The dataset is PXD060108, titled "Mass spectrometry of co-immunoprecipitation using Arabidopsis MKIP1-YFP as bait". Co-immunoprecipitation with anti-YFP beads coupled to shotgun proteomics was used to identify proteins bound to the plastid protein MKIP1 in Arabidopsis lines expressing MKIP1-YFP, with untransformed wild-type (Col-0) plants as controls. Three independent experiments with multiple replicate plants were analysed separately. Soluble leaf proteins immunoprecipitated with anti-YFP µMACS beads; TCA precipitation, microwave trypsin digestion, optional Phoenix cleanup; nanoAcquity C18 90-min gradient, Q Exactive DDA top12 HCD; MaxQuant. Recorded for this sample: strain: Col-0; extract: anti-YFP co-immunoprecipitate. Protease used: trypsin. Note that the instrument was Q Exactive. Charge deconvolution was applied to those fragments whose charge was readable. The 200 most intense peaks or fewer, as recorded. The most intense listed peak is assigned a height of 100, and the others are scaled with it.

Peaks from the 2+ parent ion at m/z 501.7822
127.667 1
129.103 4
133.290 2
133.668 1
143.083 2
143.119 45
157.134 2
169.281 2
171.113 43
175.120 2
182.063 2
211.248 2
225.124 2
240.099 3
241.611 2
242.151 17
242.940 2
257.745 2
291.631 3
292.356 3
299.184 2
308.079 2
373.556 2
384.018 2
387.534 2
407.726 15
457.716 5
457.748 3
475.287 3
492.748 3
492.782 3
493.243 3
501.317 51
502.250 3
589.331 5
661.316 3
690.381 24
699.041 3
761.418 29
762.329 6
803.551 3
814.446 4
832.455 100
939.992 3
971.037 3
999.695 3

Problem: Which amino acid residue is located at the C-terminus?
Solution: K, that is, lysine.

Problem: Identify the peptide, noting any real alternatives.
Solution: AVAATNGTVAK 0.99

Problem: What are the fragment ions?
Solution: 129.103 (y1-H2O), 143.083 (int. AA), 143.119 (a2), 171.113 (b2), 242.151 (b3), 407.726 (y9-H2O 2+), 457.748 (y10-NH3 2+), 475.287 (y5), 492.782 (precursor-H2O 2+), 589.331 (y6), 690.381 (y7), 761.418 (y8), 814.446 (y9-H2O), 832.455 (y9)

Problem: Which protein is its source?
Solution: Nucleolin 1 (NUCL1, Q9FVQ1), residues 107 to 117; number of other genes with the same peptide: 3.